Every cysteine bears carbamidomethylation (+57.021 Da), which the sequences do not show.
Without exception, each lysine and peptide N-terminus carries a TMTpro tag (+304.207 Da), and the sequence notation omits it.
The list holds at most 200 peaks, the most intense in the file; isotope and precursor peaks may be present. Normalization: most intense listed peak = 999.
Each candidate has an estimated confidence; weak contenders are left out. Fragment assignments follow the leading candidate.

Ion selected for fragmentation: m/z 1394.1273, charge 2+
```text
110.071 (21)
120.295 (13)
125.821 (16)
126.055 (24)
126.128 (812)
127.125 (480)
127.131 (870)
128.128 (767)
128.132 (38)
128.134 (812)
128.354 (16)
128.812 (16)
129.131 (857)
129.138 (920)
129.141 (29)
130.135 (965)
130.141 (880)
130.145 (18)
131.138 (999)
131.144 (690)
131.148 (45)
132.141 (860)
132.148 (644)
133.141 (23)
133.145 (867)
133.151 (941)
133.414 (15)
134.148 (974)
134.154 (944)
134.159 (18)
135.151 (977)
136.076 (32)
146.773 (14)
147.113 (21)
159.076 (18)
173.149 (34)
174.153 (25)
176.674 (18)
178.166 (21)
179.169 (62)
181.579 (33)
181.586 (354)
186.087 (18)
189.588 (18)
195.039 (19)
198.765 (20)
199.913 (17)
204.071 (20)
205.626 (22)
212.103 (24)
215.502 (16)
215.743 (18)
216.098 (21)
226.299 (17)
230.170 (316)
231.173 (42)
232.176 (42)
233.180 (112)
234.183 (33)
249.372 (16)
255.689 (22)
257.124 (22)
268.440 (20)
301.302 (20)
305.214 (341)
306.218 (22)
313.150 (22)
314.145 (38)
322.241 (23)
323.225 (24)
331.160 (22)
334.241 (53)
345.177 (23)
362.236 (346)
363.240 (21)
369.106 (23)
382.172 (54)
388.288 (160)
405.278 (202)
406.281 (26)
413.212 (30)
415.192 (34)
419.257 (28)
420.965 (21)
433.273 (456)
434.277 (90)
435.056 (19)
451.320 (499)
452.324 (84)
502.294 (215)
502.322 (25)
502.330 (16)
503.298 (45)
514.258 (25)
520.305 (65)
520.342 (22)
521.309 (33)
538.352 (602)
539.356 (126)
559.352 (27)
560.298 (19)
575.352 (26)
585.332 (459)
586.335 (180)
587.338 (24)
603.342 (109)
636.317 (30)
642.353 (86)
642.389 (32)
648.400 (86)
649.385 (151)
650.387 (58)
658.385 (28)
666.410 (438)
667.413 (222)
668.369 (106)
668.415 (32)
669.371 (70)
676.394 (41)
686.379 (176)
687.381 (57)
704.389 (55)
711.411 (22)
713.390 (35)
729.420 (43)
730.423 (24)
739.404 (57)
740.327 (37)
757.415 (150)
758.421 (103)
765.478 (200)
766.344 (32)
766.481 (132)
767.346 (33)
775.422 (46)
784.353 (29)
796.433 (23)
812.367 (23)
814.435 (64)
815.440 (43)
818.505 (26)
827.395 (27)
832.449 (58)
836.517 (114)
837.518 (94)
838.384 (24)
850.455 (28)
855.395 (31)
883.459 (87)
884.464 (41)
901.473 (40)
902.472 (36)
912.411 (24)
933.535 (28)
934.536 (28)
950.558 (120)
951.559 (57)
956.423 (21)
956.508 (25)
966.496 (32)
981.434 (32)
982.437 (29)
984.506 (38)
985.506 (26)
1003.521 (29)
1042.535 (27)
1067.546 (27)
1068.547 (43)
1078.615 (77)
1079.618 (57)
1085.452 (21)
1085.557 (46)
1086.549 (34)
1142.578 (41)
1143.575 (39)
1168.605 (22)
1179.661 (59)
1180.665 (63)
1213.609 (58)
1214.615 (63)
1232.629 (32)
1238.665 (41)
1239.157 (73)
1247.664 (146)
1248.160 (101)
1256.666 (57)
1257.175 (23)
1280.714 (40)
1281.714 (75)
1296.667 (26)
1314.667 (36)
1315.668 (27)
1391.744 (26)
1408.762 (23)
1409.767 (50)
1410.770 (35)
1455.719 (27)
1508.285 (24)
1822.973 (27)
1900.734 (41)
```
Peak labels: 126.13 [reporter] | 127.13 [reporter] | 127.13 [reporter] | 128.13 [reporter] | 128.13 [reporter] | 128.13 [reporter] | 129.13 [reporter] | 129.14 [reporter] | 129.14 [reporter] | 130.14 [reporter] | 130.14 [reporter] | 130.15 [reporter] | 131.14 [reporter] | 131.14 [reporter] | 131.15 [reporter] | 132.14 [reporter] | 132.15 [reporter] | 133.14 [reporter] | 133.15 [reporter] | 133.15 [reporter] | 134.15 [reporter] | 134.15 [reporter] | 134.16 [reporter] | 135.15 [reporter] | 159.08 [int(AS)] | 186.09 [int(AN)] | 216.10 [int(QS)] | 257.12 [int(ANA)] | 305.21 [cleaved tag] | 306.22 [cleaved tag iso1] | 314.15 [int(GANA)] | 331.16 [int(TGAT)] | 334.24 [a1] | 362.24 [b1] | 363.24 [b1 iso1] | 405.28 [a2] | 406.28 [a2 iso1] | 413.21 [int(NAVQ)] | 433.27 [b2] | 434.28 [b2 iso1] | 451.32 [y1] | 452.32 [y1 iso1] | 502.29 [b3-18] | 503.30 [b3-18 iso1] | 520.31 [b3] | 520.34 [y2-18] | 521.31 [b3 iso1] | 538.35 [y2] | 539.36 [y2 iso1] | 603.34 [b4-98] | 648.40 [y3-18] | 649.39 [y3-17] | 650.39 [y3-17 iso1] | 666.41 [y3] | 667.41 [y3 iso1] | 668.42 [y3 iso2] | 704.39 [b5-98] | 765.48 [y4] | 766.48 [y4 iso1] | 775.42 [b6-98] | 784.35 [b5-18] | 818.51 [y5-18] | 832.45 [b7-98] | 836.52 [y5] | 837.52 [y5 iso1] | 855.40 [b6-18] | 912.41 [b7-18] | 933.54 [y6-17] | 934.54 [y6-17 iso1] | 950.56 [y6] | 951.56 [y6 iso1] | 1078.62 [y8] | 1079.62 [y8 iso1] | 1179.66 [y9] | 1180.67 [y9 iso1] | 1280.71 [y10] | 1391.74 [y12-17] | 1408.76 [y12]
Sequence: GAST[Phospho]TAGS[Phospho]T[Phospho]TGATTGANAVQSK [doubtful]; alternatively GAS[Phospho]TTAGS[Phospho]T[Phospho]TGATTGANAVQSK [doubtful]; alternatively GAST[Phospho]TAGS[Phospho]TT[Phospho]GATTGANAVQSK [doubtful]; alternatively GAS[Phospho]TTAGS[Phospho]TT[Phospho]GATTGANAVQSK [doubtful]
Neutral mass: 2786.240 Da

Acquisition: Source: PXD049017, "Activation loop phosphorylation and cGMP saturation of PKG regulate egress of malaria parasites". This one is from Plasmodium falciparum 3D7. Sample conditions: strain: 3D7; material: schizonts; treatment: compound 2 for 2 h then washout for 15 min; extract: phosphopeptides (SMOAC TiO2 and Fe-NTA), high pH reversed-phase fraction; tmt mix: PKG-GFP control, pkg T695A and pkg T695E lines (rapamycin treated), 3 biological x 2 technical replicates; fraction: 4. The digestion used trypsin. Mass spectrometer: Orbitrap Eclipse. Fragmentation method: HCD.